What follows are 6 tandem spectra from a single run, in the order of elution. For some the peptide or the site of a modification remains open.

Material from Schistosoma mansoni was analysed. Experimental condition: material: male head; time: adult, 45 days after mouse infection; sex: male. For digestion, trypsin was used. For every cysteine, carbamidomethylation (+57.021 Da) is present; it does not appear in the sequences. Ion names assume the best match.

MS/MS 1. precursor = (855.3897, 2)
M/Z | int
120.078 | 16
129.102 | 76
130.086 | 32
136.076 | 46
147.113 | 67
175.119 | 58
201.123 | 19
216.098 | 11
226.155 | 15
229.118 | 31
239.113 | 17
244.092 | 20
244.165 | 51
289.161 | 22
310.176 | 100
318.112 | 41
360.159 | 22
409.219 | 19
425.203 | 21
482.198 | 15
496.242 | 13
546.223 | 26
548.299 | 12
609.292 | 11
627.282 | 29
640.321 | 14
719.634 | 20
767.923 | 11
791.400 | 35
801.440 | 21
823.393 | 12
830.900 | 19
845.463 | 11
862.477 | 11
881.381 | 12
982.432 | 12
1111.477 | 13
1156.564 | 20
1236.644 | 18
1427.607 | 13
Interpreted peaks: 129.102 (y_1-H2O); 147.113 (y_1); 244.165 (y_2); 136.076 (immonium Y); 130.086 (y_1-NH3); 239.113 (b_2); 226.155 (y_2-H2O); 482.198 (b_4); 1111.477 (y_10-H2O)
Candidate: HTDQVM[Oxidation]YSCGSLAPK
Posterior probability: 90%
Other possibilities: nothing close

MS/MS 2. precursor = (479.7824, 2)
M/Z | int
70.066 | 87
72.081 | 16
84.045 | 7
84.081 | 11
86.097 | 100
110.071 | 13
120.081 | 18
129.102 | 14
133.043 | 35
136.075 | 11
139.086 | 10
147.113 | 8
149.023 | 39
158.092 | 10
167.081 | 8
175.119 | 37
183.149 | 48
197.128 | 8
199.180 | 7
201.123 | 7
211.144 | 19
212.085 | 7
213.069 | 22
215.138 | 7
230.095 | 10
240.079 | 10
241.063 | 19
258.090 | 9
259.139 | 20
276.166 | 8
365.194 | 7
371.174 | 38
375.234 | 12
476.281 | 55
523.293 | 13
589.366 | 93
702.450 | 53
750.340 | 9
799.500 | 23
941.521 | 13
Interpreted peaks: 86.097 (immonium L/I); 129.102 (y_1-H2O); 84.081 (immonium K-NH3); 147.113 (y_1); 84.045 (immonium E-H2O)
Candidate: QIIETLGGK
Posterior probability: 60%
Other possibilities: nothing close
Likely also present: CPILTVTR [z=2] - 175.119 (y_1); 258.090 (b_2); 276.166 (y_2); 371.174 (b_3); 375.234 (y_3); 476.281 (y_4); 589.366 (y_5); 702.450 (y_6); 799.500 (y_7)

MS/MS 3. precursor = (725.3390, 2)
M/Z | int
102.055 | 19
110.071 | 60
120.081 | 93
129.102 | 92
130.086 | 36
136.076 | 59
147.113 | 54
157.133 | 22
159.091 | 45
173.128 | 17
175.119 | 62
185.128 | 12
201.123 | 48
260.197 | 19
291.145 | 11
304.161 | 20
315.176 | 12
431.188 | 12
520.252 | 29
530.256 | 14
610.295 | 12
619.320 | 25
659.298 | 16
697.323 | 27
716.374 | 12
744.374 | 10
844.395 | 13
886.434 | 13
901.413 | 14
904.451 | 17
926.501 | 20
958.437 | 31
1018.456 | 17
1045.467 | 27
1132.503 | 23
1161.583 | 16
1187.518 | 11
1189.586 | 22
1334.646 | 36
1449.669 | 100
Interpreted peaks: 1449.669 (prec); 175.119 (y_1); 136.076 (immonium Y); 201.123 (a_2); 159.091 (immonium W); 1334.646 (y_10); 520.252 (int. LWGY); 304.161 (y_2); 102.055 (immonium E); 1018.456 (y_8-NH3); 530.256 (y_4)
Candidate: DLWGYERPEER
Posterior probability: 90%
Other possibilities: nothing close

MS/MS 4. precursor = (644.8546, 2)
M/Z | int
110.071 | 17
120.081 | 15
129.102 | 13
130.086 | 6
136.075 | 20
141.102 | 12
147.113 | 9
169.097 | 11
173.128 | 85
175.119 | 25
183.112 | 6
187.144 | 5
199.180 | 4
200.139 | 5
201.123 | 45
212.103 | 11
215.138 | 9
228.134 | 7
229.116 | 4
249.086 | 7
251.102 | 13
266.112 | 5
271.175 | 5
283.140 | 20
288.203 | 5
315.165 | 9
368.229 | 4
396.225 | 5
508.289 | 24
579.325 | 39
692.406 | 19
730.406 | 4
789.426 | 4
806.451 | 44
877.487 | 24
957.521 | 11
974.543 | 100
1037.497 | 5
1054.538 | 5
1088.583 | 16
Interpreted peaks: 974.543 (y_9); 173.128 (a_2); 201.123 (b_2); 806.451 (y_7); 579.325 (y_5); 175.119 (y_1); 508.289 (y_4); 877.487 (y_8); 283.140 (int. NPA); 136.075 (immonium Y); 692.406 (y_6); 1088.583 (y_10); 141.102 (int. PA-CO); 212.103 (int. NP); 957.521 (y_9-NH3); 169.097 (int. PA); 315.165 (b_3); 228.134 (int. LN); 183.112 (b_2-H2O); 396.225 (int. LNPA); 200.139 (int. LN-CO); 271.175 (y_2-NH3); 288.203 (y_2); 789.426 (y_7-NH3)
Candidate: SLNPANLAGYIR
Posterior probability: 99%
Other possibilities: nothing close

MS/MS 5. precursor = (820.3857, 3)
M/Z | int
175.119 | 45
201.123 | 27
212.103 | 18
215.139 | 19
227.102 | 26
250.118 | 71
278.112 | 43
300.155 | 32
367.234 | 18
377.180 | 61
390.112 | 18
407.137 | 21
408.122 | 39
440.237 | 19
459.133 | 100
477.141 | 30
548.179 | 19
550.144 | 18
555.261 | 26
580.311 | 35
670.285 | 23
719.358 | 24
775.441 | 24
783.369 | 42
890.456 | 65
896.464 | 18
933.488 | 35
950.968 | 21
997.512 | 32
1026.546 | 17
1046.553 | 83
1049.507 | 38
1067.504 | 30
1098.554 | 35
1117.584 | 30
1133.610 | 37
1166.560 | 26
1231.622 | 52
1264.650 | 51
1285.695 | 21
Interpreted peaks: 175.119 (y_1); 783.369 (y_6); 1098.554 (y_9); 997.512 (y_8); 555.261 (y_4); 670.285 (y_5); 440.237 (y_3); 896.464 (y_7)
Candidate: TDPEFQMQSPSITTIIDDQHR
Posterior probability: 90%
Other possibilities: nothing close

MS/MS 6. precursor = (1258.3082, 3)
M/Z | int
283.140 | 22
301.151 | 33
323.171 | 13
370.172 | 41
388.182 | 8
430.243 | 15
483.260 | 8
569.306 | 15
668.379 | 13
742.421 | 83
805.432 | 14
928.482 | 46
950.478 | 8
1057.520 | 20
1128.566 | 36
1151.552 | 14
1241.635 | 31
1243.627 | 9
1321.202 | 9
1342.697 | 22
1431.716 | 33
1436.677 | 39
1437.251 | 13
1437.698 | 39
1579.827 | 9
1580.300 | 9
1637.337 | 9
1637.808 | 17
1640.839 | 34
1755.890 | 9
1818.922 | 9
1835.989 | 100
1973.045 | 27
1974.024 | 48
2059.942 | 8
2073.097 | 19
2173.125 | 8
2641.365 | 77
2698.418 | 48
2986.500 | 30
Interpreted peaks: 742.421 (y_7); 2641.365 (y_25); 2698.418 (y_26); 1974.024 (y_19); 928.482 (y_9); 370.172 (b_4-H2O); 1436.677 (b_15-H2O); 1128.566 (y_11); 1640.839 (y_16); 301.151 (b_3); 1241.635 (y_12); 1342.697 (y_13); 283.140 (b_3-H2O); 1057.520 (y_10); 2073.097 (y_20); 569.306 (int. PPQFV); 323.171 (int. PPQ); 1321.202 (y_25²⁺); 1755.890 (b_35-NH3²⁺); 388.182 (b_4); 483.260 (b_5-H2O)
Candidate: NSVSIDGIDSSGPPQFVVHPVGQLTIAEGEPANITAR
Posterior probability: 90%
Other possibilities: nothing close